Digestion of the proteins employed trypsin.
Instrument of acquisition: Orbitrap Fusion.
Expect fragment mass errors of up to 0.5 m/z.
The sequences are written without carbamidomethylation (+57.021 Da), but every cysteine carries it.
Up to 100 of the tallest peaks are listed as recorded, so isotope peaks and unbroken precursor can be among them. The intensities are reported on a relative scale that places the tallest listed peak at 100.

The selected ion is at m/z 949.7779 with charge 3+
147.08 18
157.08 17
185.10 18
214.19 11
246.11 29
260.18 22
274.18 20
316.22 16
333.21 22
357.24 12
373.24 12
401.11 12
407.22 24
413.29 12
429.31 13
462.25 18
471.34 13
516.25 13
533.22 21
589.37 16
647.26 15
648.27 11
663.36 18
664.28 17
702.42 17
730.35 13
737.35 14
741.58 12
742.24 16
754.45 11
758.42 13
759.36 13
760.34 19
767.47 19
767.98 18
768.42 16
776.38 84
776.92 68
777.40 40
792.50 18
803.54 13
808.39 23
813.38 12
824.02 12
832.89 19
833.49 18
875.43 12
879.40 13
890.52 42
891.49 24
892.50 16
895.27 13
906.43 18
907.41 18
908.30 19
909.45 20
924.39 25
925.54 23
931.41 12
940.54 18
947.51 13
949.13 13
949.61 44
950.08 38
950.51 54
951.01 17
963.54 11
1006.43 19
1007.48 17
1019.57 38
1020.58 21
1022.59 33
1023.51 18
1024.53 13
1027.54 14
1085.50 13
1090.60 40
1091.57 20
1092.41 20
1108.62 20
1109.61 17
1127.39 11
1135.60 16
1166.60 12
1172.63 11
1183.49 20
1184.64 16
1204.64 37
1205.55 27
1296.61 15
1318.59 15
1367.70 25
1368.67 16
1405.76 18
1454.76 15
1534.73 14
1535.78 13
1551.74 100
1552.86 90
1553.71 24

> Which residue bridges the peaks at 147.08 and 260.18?
Subtraction gives 113.10, which matches the residue mass of leucine or isoleucine (L/I) (113.08).

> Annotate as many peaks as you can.
y_1 147.08
b_2-17 185.10
y_2 260.18
b_3 333.21
y_5 589.37
b_6-17 647.26
y_6 702.42
b_7-18 759.36
b_7-17 760.34
y_14^2 776.38
y_7 803.54
b_14-18^2 813.38
y_15^2 832.89
b_15^2 879.40
y_8 890.52
y_8 13C 891.49
b_8 924.39
b_9-17 1006.43
y_9 1019.57
y_9 13C 1020.58
y_10 1090.60
y_10 13C 1091.57
b_10 1183.49
b_10 13C 1184.64
y_11 1204.64
y_11 13C 1205.55
b_11 1296.61
y_12 1367.70
y_12 13C 1368.67
y_13 1454.76
y_14-17 1534.73
y_14-17 13C 1535.78
y_14 1551.74
y_14 13C 1552.86

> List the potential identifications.
NSMSDEIFVCIPSYNAESTIEEAIK
Estimated confidence: high
Lower-ranked matches: -

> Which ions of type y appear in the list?
y1, y2, y5, y6, y7, y8, y9, y10, y11, y12, y13, y14 and y15.

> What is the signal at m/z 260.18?
The annotation at m/z 260.18 is y_2, which stands for the last 2 residues (IK), charge 1+.